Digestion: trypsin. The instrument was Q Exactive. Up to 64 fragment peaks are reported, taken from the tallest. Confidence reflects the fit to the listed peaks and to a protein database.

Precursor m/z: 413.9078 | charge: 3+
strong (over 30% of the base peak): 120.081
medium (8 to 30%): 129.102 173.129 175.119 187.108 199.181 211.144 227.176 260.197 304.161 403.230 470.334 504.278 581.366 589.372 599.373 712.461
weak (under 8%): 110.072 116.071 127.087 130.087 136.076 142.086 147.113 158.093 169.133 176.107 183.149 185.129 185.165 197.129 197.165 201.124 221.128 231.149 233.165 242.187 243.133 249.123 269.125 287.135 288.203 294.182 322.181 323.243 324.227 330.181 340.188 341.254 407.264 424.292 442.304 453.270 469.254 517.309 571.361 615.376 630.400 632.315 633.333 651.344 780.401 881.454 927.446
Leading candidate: KLVTFFTVER, 99%
Mods: none
Chemical formula: C59H94N14O15
Monoisotopic mass: 1238.7023 Da
Precursor error: -0.6 ppm
Bond coverage: 8 of 9
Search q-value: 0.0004
Explained peaks: {"120.08": "imm F", "158.09": "y(1)-NH3", "173.13": "internal-VT-CO", "175.12": "y(1)", "201.12": "internal-VT", "221.13": "internal-TF-CO", "242.19": "b(2)", "249.12": "internal-TF", "287.14": "y(2)-NH3", "304.16": "y(2)", "323.24": "b(3)-H2O", "324.23": "b(3)-NH3", "341.25": "b(3)", "403.23": "y(3)", "424.29": "b(4)-H2O", "442.30": "b(4)", "504.28": "y(4)", "571.36": "b(5)-H2O", "589.37": "b(5)", "633.33": "y(5)-H2O", "651.34": "y(5)", "780.40": "y(6)-H2O", "881.45": "y(7)-H2O"}